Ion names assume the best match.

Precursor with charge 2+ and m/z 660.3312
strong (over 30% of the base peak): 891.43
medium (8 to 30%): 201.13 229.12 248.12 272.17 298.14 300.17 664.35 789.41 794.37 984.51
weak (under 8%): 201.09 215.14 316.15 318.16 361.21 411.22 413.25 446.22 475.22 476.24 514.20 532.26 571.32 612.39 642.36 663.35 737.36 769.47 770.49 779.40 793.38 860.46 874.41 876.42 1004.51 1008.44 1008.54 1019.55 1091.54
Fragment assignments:
| m/z | ion |
|---|---|
| 475.22 | y4 |
| 737.36 | y6 +YV |
| 794.37 | y7 +G |
| 891.43 | y8 +P |
| 446.22 | y8^2 |
| 1004.51 | y9 +I |
| 1091.54 | y10 +S |
| 229.12 | b2 +DL |
| 316.15 | b3 +S |
| 874.41 | y8-NH3 |
| 298.14 | b3-H2O |
| 411.22 | b4-H2O |
| 201.13 | a2 |
Likeliest peptide: DLSIPGYVANDR [99%]
Mods: none
Precursor mass error: -2.9 ppm
Matched intensity: 52%
Bonds covered: 6 of 11
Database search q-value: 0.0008
From protein: EXPERA domain-containing protein (GSONMT00037871001, A0A060YGV9)
Protein's organism: Oncorhynchus mykiss
Measured neutral mass: 1318.648 Da

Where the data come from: The analysed material came from Oncorhynchus mykiss. Sample details: material: posterior intestinal mucosa; treatment: Yersinia ruckeri biotype 2 (A7959-11) bath exposure; time: 3 days post exposure; extract: FASP tryptic digest. Proteins were subjected to digestion with trypsin. Mass spectrometer used: TripleTOF 5600.